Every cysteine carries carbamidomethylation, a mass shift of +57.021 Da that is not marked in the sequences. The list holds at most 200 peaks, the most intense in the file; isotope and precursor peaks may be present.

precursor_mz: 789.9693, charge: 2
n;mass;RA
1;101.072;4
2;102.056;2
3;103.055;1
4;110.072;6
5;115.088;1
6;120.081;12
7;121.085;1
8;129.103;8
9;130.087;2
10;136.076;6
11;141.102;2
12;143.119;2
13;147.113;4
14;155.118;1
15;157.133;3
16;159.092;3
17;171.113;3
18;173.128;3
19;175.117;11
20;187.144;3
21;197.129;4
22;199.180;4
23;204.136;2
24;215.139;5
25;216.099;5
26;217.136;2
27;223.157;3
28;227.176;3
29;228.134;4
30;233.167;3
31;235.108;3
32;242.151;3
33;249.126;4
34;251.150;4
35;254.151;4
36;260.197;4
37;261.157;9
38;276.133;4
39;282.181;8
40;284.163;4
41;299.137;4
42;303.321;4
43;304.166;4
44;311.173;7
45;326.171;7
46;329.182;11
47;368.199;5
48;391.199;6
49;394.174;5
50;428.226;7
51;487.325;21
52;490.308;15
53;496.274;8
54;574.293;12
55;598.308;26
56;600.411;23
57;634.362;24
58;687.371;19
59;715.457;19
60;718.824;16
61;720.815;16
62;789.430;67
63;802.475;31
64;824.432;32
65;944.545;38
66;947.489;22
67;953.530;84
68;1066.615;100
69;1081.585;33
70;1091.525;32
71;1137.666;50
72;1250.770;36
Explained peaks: {"147.113": "y1", "260.197": "y2", "487.325": "y5", "600.411": "y6", "1137.666": "y10", "329.182": "b3", "129.103": "y1-H2O", "130.087": "y1-NH3", "311.173": "b3-H2O", "496.274": "b5-NH3", "173.128": "a2", "143.119": "IG-CO internal", "171.113": "IG internal", "199.180": "LL-CO internal", "216.099": "SQ internal", "227.176": "LL internal", "228.134": "IGG internal", "242.151": "QL internal", "304.166": "LW[Trp->Kynurenin] internal", "391.199": "YIGG internal", "101.072": "immonium Q", "136.076": "immonium Y", "159.092": "immonium W"}
Potential peptides:
#1 LSQLALW[Trp->Kynurenin]YIGGLLK, strong, 90%
Modifications: oxidation to kynurenine on W7 | Chemical formula: C76H123N17O19 | Precursor mass error: +3.8 ppm | Cleavages seen: 6 of 13 | Protein: Lengsin (BN1205_020740, B6KDM7) | Location: 402-415 | Residues whose order the peaks leave open: L1-Q3, A5-Y8, G10-L12

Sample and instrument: The study covers Homo sapiens and Toxoplasma gondii RH. Infected human fibroblasts were lysed in cell lysis buffer. Proteins were stacked on a NuPAGE gel and digested in-gel with trypsin. NanoLC-MS/MS used a 200 cm µPAC column, a 360-min gradient and a Q Exactive HF. Sample details: strain: RH AP2XII-1 mAID / AP2XI-2 mAID; material: infected human foreskin fibroblast cells; genotype: AP2XII-1 and AP2XI-2 conditional double knockdown (auxin-inducible degron); treatment: indole-3-acetic acid (AP2 depletion); time: 48 h; medium: DMEM with 10% fetal bovine serum. Digestion of the proteins employed trypsin. The mass spectrometer was Q Exactive HF.